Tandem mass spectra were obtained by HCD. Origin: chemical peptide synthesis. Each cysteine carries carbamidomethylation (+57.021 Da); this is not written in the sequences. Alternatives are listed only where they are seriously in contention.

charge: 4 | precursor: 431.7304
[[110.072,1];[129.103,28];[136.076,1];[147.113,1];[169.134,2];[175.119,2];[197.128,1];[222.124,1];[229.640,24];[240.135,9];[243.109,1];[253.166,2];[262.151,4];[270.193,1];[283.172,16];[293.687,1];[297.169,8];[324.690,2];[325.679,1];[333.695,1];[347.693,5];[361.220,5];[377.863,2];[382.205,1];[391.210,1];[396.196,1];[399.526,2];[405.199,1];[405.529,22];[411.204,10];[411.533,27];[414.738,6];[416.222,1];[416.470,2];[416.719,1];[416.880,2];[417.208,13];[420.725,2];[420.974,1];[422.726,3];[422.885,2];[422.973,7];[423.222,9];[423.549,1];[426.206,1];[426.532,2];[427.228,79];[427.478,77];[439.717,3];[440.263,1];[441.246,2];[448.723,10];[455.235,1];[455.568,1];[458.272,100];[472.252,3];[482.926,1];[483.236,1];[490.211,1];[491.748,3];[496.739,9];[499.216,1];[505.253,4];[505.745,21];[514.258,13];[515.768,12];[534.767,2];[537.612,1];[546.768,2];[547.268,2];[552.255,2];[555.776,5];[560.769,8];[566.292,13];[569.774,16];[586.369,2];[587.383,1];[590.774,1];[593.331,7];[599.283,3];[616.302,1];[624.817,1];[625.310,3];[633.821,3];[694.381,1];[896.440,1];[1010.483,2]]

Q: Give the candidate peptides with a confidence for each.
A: IRWHTSDNQKPVSR
Match probability: 0.99

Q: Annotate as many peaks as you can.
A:
* 175.12 = y1
* 262.15 = y2
* 361.22 = y3
* 458.27 = y4
* 229.64 = y4^2
* 586.37 = y5
* 293.69 = y5^2
* 414.74 = y7^2
* 472.25 = y8^2
* 515.77 = y9^2
* 566.29 = y10^2
* 377.86 = y10^3
* 423.55 = y11^3
* 537.61 = y13^3
* 270.19 = b2
* 593.33 = b4
* 297.17 = b4^2
* 694.38 = b5
* 347.69 = b5^2
* 391.21 = b6^2
* 896.44 = b7
* 448.72 = b7^2
* 1010.48 = b8
* 505.75 = b8^2
* 569.77 = b9^2
* 633.82 = b10^2
* 422.89 = b10^3
* 455.24 = b11^3
* 440.26 = y4-18
* 441.25 = y4-17
* 253.17 = b2-17
* 382.21 = b6-18^2
* 439.72 = b7-18^2
* 496.74 = b8-18^2
* 560.77 = b9-18^2
* 624.82 = b10-18^2
* 625.31 = b10-17^2
* 427.23 = precursor-18^4
* 427.48 = precursor-17^4
* 169.13 = internal-PV-28
* 197.13 = internal-PV
* 243.11 = internal-NQ
* 110.07 = imm. H
* 455.57 = b11^3 isotope

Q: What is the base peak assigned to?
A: m/z 458.272 represents y4, namely the last 4 residues (PVSR), charge 1+.

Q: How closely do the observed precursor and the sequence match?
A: Error in ppm: +0.6 (calculated m/z 431.7301).

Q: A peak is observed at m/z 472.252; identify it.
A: m/z 472.252 = y8^2; the last 8 residues (DNQKPVSR), charge 2+.

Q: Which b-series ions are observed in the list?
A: b2, b4, b5, b6, b7, b8, b9, b10 and b11.